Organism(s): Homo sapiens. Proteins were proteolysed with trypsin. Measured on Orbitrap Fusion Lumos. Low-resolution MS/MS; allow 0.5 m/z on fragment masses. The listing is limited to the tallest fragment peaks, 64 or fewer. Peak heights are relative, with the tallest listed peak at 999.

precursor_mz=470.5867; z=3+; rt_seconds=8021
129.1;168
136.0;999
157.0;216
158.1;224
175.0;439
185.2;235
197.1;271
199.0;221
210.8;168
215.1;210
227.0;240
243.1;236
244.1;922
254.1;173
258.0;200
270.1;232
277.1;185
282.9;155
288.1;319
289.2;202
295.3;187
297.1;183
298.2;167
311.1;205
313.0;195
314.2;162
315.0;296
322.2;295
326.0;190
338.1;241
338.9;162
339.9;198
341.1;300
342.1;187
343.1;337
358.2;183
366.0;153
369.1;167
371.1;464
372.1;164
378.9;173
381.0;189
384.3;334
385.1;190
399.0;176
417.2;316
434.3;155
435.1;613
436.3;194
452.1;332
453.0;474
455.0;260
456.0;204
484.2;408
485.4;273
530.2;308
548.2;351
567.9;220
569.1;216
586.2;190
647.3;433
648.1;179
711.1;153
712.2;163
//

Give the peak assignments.
immonium Y	136.0
b2	244.1
y3	435.1
y1	175.0
y4	548.2
y3-H2O	417.2
y4-H2O	530.2
b3	315.0
y2	322.2
b2-NH3	227.0
y1-H2O	157.0
y3 isotope	436.3
b6	586.2
b4-NH3	385.1
b3-H2O	297.1

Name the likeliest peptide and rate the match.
{"NEASALLYLLM(ox)R": "99%"}

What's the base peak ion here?
The annotation at m/z 136.0 is immonium Y, which stands for the immonium ion of tyrosine.

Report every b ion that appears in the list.
b2, b3 and b6.

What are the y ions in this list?
y1, y2, y3 and y4.